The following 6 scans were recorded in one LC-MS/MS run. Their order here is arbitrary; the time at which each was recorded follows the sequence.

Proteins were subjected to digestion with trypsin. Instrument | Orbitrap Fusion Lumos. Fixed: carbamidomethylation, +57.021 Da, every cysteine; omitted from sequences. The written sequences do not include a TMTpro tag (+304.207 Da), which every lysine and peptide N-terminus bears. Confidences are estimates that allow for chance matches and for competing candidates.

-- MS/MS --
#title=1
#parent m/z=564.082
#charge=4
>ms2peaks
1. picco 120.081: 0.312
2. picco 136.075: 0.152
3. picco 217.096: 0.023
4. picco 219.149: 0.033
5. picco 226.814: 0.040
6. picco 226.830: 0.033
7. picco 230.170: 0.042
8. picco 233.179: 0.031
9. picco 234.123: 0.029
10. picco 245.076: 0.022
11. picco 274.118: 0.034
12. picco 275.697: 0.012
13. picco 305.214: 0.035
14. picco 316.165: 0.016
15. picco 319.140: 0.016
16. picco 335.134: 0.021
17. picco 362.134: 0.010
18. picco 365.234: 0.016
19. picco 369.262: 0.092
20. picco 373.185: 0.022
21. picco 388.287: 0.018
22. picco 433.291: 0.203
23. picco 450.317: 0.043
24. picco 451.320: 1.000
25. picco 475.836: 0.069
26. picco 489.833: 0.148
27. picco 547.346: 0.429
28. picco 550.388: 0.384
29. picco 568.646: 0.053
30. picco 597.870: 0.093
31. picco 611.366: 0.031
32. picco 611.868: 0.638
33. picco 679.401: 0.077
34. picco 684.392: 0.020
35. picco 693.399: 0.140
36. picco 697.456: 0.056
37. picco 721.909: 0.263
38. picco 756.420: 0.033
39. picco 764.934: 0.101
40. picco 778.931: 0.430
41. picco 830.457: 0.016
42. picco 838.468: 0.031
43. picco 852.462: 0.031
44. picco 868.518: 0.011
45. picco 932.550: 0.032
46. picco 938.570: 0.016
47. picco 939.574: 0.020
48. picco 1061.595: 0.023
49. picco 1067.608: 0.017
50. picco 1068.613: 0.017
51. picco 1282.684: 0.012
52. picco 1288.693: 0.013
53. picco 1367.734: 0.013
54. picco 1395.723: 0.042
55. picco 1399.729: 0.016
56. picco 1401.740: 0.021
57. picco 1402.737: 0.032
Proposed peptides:
  KQIDEYGNFVK, firm, 99%
Assignments: 120.081 F immonium | 136.075 Y immonium | 245.076 int. DE | 275.697 y2++ | 305.214 tag ion | 319.140 int. GNF | 335.134 int. YGN | 369.262 b1++ | 433.291 b2++ | 451.320 y1 | 489.833 b3++ | 547.346 b4++ | 550.388 y2 | 611.868 b5++ | 684.392 b6-H2O++ | 693.399 b6++ | 697.456 y3 | 721.909 b7++ | 778.931 b8++ | 852.462 b9++ | 868.518 y5
Retention time: 63.1 min

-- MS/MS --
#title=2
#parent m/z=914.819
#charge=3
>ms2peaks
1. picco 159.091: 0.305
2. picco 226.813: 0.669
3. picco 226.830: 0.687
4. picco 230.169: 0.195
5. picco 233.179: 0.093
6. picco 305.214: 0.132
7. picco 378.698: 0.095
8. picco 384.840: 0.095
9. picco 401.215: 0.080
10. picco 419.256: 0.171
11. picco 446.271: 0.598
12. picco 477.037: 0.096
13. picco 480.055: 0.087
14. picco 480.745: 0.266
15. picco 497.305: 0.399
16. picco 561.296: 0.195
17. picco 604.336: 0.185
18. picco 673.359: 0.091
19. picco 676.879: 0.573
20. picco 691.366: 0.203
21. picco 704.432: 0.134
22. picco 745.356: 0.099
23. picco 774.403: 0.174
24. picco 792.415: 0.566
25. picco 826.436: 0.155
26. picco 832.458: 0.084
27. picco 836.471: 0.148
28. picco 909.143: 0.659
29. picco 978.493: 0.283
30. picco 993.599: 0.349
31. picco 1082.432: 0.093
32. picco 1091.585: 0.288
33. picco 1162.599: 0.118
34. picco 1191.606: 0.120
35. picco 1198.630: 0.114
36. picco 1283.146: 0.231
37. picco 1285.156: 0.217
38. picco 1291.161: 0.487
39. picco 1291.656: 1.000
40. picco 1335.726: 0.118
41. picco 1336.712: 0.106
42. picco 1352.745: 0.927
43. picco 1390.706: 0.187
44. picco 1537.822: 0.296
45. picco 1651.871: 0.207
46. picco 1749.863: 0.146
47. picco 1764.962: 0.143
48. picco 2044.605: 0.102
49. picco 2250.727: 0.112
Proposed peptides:
  NANSTWLNGQPFDKDLSAR, firm, 99%
Assignments: 159.091 W immonium | 305.214 tag ion | 401.215 int. TWL | 419.256 b1 | 446.271 y4 | 497.305 y6++ | 561.296 y5 | 604.336 b3 | 673.359 b4-H2O | 676.879 y9++ | 691.366 b4 | 774.403 b5-H2O | 792.415 b5 | 826.436 y12++ | 909.143 precursor-NH3+++ | 978.493 b6 | 993.599 y6 | 1091.585 b7 | 1162.599 y18++ | 1335.726 y9-NH3 | 1352.745 y9 | 1390.706 b10 | 1537.822 y11 | 1651.871 y12 | 1749.863 b13 | 1764.962 y13
Retention time: 70.8 min

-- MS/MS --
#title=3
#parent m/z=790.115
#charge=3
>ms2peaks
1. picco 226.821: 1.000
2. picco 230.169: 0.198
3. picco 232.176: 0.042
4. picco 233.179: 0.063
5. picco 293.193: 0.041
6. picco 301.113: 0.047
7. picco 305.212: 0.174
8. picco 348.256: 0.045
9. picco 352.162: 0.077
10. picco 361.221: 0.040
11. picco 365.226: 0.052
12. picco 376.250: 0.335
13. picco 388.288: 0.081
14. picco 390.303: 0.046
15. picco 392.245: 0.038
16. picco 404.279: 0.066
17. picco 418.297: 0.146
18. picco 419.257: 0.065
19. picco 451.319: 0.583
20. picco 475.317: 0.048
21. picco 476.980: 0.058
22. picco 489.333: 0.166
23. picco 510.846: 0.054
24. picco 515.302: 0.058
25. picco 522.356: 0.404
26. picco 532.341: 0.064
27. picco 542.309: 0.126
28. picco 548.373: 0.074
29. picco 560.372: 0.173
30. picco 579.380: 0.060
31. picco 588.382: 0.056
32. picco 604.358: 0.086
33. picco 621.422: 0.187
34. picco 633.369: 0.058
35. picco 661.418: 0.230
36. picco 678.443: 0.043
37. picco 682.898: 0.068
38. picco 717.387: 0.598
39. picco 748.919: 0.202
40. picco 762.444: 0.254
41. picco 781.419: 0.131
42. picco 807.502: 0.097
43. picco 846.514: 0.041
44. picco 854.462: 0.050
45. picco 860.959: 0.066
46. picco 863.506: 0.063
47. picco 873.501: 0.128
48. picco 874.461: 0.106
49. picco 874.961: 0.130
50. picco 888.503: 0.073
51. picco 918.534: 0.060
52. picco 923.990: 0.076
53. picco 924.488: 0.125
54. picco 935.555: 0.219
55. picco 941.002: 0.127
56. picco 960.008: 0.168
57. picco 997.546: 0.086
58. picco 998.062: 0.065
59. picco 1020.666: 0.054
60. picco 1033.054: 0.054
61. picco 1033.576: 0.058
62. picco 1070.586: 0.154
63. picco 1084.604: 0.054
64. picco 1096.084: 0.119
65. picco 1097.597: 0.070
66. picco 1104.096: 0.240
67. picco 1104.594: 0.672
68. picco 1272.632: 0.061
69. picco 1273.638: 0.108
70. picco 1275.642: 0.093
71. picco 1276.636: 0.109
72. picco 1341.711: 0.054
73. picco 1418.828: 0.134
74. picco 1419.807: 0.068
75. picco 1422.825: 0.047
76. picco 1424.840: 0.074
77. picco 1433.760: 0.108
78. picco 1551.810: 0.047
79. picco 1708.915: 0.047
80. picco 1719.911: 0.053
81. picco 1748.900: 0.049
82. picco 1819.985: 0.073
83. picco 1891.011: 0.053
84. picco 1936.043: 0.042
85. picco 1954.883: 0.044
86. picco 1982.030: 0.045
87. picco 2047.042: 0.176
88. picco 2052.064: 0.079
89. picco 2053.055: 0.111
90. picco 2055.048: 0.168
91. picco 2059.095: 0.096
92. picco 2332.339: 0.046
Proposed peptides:
  AIATPDRAAFDQWVAK, firm, 99%
Assignments: 305.212 tag ion | 348.256 a1 | 376.250 b1 | 451.319 y1 | 489.333 b2 | 515.302 b7++ | 522.356 y2 | 542.309 b8-NH3++ | 560.372 b3 | 621.422 y3 | 661.418 b4 | 717.387 b11++ | 781.419 b12++ | 807.502 y4 | 854.462 y12++ | 873.501 b6 | 874.461 b13++ | 874.961 b13++ M+1 | 918.534 y5-NH3 | 923.990 b14++ | 924.488 b14++ M+1 | 935.555 y5 | 1033.576 y6-NH3 | 1433.760 b11
Retention time: 73.8 min

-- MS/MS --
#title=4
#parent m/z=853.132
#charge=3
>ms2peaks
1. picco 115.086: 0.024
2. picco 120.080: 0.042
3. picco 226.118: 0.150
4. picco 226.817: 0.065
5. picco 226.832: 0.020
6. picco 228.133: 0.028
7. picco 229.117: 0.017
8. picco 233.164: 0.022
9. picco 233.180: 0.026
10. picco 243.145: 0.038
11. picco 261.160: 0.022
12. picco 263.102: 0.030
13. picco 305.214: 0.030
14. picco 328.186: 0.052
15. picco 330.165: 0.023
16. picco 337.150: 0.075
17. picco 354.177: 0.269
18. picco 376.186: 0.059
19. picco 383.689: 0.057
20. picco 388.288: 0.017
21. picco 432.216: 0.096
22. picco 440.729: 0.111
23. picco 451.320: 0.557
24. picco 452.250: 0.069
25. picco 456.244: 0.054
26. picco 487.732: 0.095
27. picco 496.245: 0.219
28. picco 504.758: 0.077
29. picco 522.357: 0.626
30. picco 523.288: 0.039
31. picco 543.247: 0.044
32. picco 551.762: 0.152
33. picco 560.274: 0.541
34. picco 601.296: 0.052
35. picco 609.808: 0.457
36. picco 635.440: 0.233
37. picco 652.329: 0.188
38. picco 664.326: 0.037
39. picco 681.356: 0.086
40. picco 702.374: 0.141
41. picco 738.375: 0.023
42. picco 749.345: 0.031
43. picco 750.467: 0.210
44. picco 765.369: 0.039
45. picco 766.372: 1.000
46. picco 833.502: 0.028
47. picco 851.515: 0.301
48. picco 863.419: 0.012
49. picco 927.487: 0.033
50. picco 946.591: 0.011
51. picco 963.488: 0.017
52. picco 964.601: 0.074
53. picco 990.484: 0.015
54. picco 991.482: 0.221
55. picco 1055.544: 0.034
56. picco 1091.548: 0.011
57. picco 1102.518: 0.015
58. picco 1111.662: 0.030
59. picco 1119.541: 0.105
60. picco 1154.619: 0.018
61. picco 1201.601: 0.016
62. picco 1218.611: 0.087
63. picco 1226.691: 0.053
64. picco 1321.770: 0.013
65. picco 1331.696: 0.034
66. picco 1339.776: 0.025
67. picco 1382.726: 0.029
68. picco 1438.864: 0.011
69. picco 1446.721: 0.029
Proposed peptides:
  M[+15.9949]AENPQQVLDFLTDLAK, firm, 99%
Assignments: 120.080 F immonium | 226.118 int. PQ | 228.133 int. QV | 229.117 int. LD | 233.164 int. FL-CO | 261.160 int. FL | 263.102 int. DF | 305.214 tag ion | 328.186 int. VLD | 330.165 int. LTD | 354.177 int. PQQ | 376.186 int. LDF | 451.320 y1 | 452.250 b1 | 456.244 int. QVLD | 522.357 y2 | 523.288 b2 | 635.440 y3 | 652.329 b3 | 681.356 int. PQQVLD | 702.374 b4-CH4SO | 738.375 a4 | 749.345 b4-NH3 | 750.467 y4 | 766.372 b4 | 833.502 y5-H2O | 851.515 y5 | 863.419 b5 | 927.487 b6-CH4SO | 946.591 y6-H2O | 963.488 a6 | 964.601 y6 | 991.482 b6 | 1055.544 b7-CH4SO | 1091.548 a7 | 1102.518 b7-NH3 | 1111.662 y7 | 1119.541 b7 | 1154.619 b8-CH4SO | 1218.611 b8 | 1226.691 y8 | 1321.770 y9-H2O | 1331.696 b9 | 1339.776 y9 | 1382.726 b10-CH4SO | 1446.721 b10
Retention time: 94.4 min

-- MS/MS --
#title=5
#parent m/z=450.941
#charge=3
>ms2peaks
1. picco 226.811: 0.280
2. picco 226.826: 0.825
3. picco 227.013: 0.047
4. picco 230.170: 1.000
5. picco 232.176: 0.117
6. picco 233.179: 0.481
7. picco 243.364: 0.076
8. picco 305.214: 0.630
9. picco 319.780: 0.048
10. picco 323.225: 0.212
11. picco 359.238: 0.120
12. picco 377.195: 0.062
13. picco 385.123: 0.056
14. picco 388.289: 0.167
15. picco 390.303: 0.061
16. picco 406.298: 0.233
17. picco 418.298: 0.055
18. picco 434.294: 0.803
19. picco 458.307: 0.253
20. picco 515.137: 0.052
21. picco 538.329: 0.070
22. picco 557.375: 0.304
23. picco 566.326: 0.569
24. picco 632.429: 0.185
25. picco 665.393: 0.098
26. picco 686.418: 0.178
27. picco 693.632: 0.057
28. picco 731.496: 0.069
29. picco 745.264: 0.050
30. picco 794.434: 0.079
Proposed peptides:
  FNVEVVAIR, firm, 99%
Assignments: 305.214 tag ion | 359.238 y3 | 458.307 y4 | 538.329 a2 | 557.375 y5 | 566.326 b2 | 665.393 b3 | 686.418 y6 | 794.434 b4
Retention time: 75.8 min

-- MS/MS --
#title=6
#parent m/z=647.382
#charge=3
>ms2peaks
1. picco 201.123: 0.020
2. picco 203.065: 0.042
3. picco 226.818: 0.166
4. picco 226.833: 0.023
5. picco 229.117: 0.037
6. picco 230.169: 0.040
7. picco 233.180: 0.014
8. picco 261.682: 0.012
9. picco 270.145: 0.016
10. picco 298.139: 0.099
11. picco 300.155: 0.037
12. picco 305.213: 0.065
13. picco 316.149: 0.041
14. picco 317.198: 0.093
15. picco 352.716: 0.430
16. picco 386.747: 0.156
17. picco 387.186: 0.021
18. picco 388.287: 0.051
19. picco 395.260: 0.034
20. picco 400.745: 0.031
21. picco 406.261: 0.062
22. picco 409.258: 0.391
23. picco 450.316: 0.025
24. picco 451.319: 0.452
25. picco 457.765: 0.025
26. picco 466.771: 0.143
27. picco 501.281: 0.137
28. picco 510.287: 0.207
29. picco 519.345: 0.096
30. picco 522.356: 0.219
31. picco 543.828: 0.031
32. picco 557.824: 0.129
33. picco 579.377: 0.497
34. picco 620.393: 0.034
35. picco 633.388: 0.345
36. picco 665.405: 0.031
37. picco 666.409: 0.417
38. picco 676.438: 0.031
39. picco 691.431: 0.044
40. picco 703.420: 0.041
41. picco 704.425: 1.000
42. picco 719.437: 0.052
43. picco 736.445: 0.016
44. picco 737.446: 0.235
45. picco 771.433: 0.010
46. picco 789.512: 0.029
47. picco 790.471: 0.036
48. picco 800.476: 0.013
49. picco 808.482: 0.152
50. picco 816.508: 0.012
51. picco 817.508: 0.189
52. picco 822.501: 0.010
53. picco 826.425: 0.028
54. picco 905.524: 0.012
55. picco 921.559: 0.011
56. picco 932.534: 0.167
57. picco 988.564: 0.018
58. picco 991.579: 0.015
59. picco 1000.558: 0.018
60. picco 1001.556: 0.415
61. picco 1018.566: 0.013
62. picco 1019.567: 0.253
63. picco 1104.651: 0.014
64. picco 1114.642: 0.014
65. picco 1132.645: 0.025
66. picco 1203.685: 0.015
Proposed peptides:
  TLNAIDSLAASGAK, firm, 99%
Assignments: 201.123 int. SL | 203.065 int. DS | 229.117 int. ID | 261.682 y2++ | 298.139 int. IDS-H2O | 300.155 int. AID | 305.213 tag ion | 316.149 int. IDS | 387.186 int. AIDS | 406.261 b1 | 451.319 y1 | 519.345 b2 | 522.356 y2 | 579.377 y3 | 633.388 b3 | 666.409 y4 | 704.425 b4 | 719.437 y5-H2O | 737.446 y5 | 789.512 a5 | 790.471 y6-H2O | 800.476 b5-NH3 | 808.482 y6 | 817.508 b5 | 921.559 y7 | 932.534 b6 | 991.579 y8-NH3 | 1001.556 b7-H2O | 1019.567 b7 | 1104.651 a8 | 1114.642 b8-H2O | 1132.645 b8 | 1203.685 b9
Retention time: 74.3 min